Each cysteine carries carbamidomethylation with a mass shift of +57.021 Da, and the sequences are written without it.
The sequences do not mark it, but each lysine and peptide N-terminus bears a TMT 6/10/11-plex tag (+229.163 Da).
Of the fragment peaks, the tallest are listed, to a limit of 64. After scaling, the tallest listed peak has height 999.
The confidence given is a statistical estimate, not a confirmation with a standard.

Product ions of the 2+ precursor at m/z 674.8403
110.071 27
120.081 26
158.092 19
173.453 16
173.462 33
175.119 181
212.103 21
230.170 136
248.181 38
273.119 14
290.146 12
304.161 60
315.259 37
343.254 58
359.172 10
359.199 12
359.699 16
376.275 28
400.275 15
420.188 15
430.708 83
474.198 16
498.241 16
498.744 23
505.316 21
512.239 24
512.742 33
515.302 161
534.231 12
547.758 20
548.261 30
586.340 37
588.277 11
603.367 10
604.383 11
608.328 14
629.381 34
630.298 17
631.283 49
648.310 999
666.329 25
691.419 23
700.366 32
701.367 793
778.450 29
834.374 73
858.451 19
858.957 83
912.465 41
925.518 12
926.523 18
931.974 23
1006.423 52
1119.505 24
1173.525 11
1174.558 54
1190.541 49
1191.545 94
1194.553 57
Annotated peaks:
mz,ion
175.119,y1+
290.146,y2+
648.310,y5+
834.374,y7+
1006.423,y9+
343.254,b1+
400.275,b2+
515.302,b3+
586.340,b4+
701.367,b5+
912.465,b7+
1174.558,b9+
158.092,y1-NH3+
273.119,y2-NH3+
420.188,y3-NH3+
534.231,y4-NH3+
630.298,y5-H2O+
631.283,y5-NH3+
315.259,a1+
666.329,parent-NH3++
212.103,internal-PN
359.172,internal-PNF
474.198,internal-DPNF
120.081,immonium F
230.170,whole tag
Peptide call: LGDADPNFDR, confident
Modified residues: only the fixed ones | Molecular formula: C55[13C]4H90N15[15N]O20 | Calculated monoisotopic mass: 1347.6622 Da | Precursor mass error: +2.9 ppm | Matched intensity: 74% | Cleavages seen: 8 of 9 | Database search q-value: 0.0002 | Organism: Homo sapiens | Observed mass: 1347.666 Da

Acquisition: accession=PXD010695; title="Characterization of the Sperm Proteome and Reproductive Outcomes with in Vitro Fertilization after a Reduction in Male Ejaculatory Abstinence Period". Organism(s): Homo sapiens. Sample conditions: material: sperm from semen; clinical group: normal. Proteins were digested with trypsin. Data were collected with HCD fragmentation on Orbitrap Fusion.